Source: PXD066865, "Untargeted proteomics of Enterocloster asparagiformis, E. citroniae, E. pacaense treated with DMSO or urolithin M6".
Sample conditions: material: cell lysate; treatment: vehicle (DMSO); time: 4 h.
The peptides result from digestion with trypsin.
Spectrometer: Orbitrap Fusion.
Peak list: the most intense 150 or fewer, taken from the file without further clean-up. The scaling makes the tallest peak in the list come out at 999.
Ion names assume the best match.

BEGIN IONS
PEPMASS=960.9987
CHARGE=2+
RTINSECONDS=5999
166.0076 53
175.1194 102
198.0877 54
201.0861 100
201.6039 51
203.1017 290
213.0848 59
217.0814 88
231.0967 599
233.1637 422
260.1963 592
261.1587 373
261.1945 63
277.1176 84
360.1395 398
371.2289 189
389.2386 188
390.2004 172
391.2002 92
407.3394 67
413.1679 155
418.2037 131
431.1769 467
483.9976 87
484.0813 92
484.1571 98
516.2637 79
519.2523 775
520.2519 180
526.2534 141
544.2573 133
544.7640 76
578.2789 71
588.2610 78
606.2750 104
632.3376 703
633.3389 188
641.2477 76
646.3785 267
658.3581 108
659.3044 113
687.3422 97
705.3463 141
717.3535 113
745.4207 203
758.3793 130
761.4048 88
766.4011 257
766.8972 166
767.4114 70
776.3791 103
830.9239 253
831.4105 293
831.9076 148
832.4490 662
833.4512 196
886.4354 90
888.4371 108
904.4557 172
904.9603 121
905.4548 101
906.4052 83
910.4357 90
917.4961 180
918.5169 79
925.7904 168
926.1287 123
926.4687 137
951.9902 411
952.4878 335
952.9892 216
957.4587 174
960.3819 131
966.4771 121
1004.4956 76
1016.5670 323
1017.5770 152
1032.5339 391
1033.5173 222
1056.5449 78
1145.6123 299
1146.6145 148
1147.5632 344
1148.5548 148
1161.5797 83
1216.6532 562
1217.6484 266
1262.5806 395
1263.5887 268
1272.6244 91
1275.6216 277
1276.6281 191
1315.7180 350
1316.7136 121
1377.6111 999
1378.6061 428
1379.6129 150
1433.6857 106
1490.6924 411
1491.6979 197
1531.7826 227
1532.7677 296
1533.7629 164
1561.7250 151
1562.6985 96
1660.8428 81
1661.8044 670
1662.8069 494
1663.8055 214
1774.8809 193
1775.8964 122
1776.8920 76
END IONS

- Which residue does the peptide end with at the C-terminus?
  Lysine, symbol K.

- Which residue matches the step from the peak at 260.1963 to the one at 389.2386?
  The peaks are 129.0423 apart, matching glutamate (E) with residue mass 129.0426.

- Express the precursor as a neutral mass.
  It comes to 1919.983 Da, via (m/z − 1.00728) × 2.

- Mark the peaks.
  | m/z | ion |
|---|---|
| 260.1963 | y(2) |
| 389.2386 | y(3) |
| 646.3785 | y(6) |
| 761.4048 | y(7) |
| 917.4961 | y(8) |
| 1016.5670 | y(9) |
| 1145.6123 | y(10) |
| 1216.6532 | y(11) |
| 1315.7180 | y(12) |
| 658.3581 | y(12)^2 |
| 1531.7826 | y(14) |
| 766.4011 | y(14)^2 |
| 1660.8428 | y(15) |
| 830.9239 | y(15)^2 |
| 904.4557 | y(16)^2 |
| 261.1587 | b(2) |
| 390.2004 | b(3) |
| 606.2750 | b(5) |
| 705.3463 | b(6) |
| 776.3791 | b(7) |
| 1004.4956 | b(9) |
| 1275.6216 | b(11) |
| 1433.6857 | b(13) |
| 717.3535 | b(13)^2 |
| 1532.7677 | b(14) |
| 1661.8044 | b(15) |
| 831.4105 | b(15)^2 |
| 1774.8809 | b(16) |
| 371.2289 | y(3)-H2O |
| 588.2610 | b(5)-H2O |
| 687.3422 | b(6)-H2O |
| 758.3793 | b(7)-H2O |
| 233.1637 | a(2) |
| 578.2789 | a(5) |
| 951.9902 | parent-H2O^2 |
| 201.0861 | AE internal |
| 217.0814 | ES internal |
| 277.1176 | FE internal |
| 391.2002 | b(3) isotope |
| 766.8972 | y(14)^2 isotope |
| 831.9076 | b(15)^2 isotope |
| 904.9603 | y(16)^2 isotope |
| 905.4548 | y(16)^2 2nd isotope |
| 952.4878 | parent-H2O^2 isotope |
| 952.9892 | parent-H2O^2 2nd isotope |
| 1017.5770 | y(9) isotope |
| 1146.6145 | y(10) isotope |
| 1217.6484 | y(11) isotope |
| 1276.6281 | b(11) isotope |
| 1316.7136 | y(12) isotope |
| 1533.7629 | b(14) isotope |
| 1662.8069 | b(15) isotope |
| 1663.8055 | b(15) 2nd isotope |
| 1775.8964 | b(16) isotope |
| 1776.8920 | b(16) 2nd isotope |

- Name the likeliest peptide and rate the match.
  LFESEVAEVRDGTVEIK
Estimated confidence: high, 99%
Other possibilities: -
Further peaks fit a co-eluting peptide: TEEALDDDAESIITNER (2+), giving y(1) 175.1194, b(2) 231.0967, b(3) 360.1395, y(3) 418.2037, b(4) 431.1769, y(4) 519.2523, b(5) 544.2573, y(5) 632.3376, y(6) 745.4207, y(7) 832.4490, b(9) 960.3819, y(9) 1032.5339, y(10) 1147.5632, y(11) 1262.5806, y(12) 1377.6111, y(13) 1490.6924, y(14) 1561.7250